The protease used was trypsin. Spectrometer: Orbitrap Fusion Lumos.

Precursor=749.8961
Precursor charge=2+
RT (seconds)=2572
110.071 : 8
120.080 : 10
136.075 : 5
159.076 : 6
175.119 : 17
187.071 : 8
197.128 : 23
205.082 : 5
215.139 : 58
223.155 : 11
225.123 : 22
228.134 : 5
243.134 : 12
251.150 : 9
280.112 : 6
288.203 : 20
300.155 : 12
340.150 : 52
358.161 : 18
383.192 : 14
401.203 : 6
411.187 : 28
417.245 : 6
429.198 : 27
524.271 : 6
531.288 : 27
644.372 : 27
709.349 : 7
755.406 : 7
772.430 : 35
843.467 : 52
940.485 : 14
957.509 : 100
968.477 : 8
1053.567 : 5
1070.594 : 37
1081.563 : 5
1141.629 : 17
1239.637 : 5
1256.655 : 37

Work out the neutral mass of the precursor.
Mass (neutral) 1497.778 Da, computed as (m/z − 1.00728) × 2.

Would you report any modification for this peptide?
The answer is no.

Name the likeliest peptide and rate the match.
EIDALNAQINELR
Est. probability: 0.99

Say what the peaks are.
957.51 -> y8, 215.14 -> a2, 843.47 -> y7, 340.15 -> b3-H2O, 1256.66 -> y11, 1070.59 -> y9, 772.43 -> y6, 411.19 -> b4-H2O, 531.29 -> y4, 429.20 -> b4, 644.37 -> y5, 225.12 -> b2-H2O, 288.20 -> y2, 358.16 -> b3, 175.12 -> y1, 1141.63 -> y10, 940.49 -> y8-NH3, 300.16 -> int IDA, 243.13 -> b2, 187.07 -> int DA, 755.41 -> y6-NH3, 709.35 -> b7-H2O, 417.25 -> y3, 401.20 -> a4, 524.27 -> b5-H2O, 159.08 -> int DA-CO, 228.13 -> int LN, 1053.57 -> y9-NH3, 1239.64 -> y11-NH3